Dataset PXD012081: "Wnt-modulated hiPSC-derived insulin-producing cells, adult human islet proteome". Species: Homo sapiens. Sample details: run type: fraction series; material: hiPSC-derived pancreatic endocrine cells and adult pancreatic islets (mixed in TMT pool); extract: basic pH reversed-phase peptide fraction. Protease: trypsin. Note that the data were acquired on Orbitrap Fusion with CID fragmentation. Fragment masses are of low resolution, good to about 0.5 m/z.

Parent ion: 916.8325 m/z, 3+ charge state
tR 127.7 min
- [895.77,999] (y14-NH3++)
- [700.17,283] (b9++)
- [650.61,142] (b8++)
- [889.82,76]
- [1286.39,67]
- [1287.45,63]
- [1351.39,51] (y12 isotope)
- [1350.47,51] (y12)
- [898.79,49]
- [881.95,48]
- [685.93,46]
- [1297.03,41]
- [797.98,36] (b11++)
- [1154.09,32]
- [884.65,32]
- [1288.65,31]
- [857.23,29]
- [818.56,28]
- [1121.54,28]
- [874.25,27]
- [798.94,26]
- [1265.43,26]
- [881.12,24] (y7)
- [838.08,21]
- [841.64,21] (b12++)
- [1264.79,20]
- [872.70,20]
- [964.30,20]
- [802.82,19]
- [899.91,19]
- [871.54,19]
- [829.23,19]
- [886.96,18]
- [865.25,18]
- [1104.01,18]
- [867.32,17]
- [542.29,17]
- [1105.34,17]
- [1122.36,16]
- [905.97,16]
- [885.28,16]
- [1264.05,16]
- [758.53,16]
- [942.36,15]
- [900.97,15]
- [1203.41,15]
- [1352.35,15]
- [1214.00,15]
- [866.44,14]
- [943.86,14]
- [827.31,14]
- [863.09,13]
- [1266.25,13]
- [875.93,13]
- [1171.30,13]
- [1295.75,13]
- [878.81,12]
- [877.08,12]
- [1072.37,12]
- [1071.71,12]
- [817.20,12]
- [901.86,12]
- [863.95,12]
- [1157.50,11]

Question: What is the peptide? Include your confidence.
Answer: [TMT6plex]-NVVSEALK[TMT6plex]VPVSEGC[Carbamidomethyl]SQALM[Oxidation]R
ID confidence: 0.99

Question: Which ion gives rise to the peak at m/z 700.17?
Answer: The peak at m/z 700.17 belongs to b9++, i.e. the first 9 residues (NVVSEALKV), charge 2+.